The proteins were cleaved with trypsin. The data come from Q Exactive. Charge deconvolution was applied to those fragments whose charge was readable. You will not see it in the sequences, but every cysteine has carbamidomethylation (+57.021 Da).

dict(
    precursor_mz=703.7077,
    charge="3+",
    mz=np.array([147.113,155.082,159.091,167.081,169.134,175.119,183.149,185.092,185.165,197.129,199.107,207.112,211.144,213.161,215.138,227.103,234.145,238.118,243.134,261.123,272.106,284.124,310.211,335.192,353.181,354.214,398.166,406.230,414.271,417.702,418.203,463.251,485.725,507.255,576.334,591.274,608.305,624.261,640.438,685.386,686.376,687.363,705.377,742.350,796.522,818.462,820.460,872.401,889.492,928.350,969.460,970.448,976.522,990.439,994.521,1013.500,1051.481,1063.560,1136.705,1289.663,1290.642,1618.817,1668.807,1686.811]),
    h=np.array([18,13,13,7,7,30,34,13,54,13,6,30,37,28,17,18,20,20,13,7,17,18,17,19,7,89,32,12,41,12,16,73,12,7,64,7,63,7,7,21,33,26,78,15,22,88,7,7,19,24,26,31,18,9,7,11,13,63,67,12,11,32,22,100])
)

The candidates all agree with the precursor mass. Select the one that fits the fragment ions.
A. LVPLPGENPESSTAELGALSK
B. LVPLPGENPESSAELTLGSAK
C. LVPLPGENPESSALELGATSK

C. Matched b and y fragment ions: 10 for A, 11 for B and 16 for C.

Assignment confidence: secure
Assigned peaks: y17 1686.811 | y8 818.462 | y7 705.377 | y5 463.251 | y6 576.334 | internal-PLPGEN 608.305 | y11 1063.560 | a2 185.165 | internal-PL 211.144 | internal-PL-CO 183.149 | internal-PGEN 398.166 | b2 213.161 | y7-H2O 687.363 | y17-H2O 1668.807 | y2 234.145 | y3 335.192 | y9 889.492 | internal-PE 227.103 | internal-PGE 284.124 | y10 976.522 | y1 147.113 | b3 310.211 | internal-LE-CO 215.138 | internal-LE 243.134 | internal-VP 197.129 | internal-PG 155.082 | y4 406.230 | y13 1289.663 | internal-VP-CO 169.134 | internal-PGENPE 624.261 | b8 820.460 | internal-PE-CO 199.107